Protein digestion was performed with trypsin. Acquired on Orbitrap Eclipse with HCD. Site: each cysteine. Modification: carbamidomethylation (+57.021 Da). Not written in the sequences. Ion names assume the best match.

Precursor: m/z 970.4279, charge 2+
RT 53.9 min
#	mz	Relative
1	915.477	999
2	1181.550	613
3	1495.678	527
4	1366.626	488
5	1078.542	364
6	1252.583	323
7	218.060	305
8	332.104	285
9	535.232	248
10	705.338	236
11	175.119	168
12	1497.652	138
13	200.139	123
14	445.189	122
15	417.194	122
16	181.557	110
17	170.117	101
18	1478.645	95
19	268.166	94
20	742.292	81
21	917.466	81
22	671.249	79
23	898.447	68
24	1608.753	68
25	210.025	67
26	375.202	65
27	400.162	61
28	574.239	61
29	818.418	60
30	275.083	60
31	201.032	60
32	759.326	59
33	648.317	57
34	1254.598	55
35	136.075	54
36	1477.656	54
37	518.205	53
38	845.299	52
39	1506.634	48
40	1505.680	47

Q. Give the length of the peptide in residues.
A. 16 residues long.

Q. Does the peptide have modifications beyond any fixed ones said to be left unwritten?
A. No, none.

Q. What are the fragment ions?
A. y(1) at 175.119, y(3) at 375.202, y(4) at 535.232, y(5) at 648.317, y(6) at 705.338, y(7) at 818.418, y(8) at 915.477, y(9) at 1078.542, b(2) at 275.083, y(4)-NH3 at 518.205, y(8)-NH3 at 898.447, b(7)-NH3 at 845.299, int(PLG) at 268.166, Imm-Y at 136.075

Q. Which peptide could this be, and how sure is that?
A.
1. CNIENACYPLGICAER, probability 99%